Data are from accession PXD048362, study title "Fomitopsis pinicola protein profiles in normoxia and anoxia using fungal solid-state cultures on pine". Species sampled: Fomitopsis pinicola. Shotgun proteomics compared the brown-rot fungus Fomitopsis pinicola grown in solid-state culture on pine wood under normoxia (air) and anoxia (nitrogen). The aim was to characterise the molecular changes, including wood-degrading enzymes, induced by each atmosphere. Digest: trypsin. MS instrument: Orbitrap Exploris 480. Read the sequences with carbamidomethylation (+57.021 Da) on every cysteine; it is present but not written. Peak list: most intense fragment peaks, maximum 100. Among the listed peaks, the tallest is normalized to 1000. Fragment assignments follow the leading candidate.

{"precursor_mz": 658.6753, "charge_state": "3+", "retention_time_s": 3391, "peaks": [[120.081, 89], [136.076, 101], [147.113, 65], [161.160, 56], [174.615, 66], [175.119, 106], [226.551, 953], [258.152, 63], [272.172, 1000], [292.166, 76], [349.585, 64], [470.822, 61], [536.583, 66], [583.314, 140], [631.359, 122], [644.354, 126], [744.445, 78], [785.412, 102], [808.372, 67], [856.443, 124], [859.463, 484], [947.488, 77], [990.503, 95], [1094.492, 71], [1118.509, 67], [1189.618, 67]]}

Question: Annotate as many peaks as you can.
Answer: {"immonium Y": 136.076, "y1": 175.119, "b2": 258.152, "y2": 272.172, "y5(2+)": 292.166, "y5": 583.314, "b5": 631.359, "b6": 744.445, "y7": 785.412, "y8": 856.443, "b7": 859.463, "b8": 990.503, "b10": 1189.618}

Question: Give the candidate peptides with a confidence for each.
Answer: TRPIYLDMQATTPVDPR 99%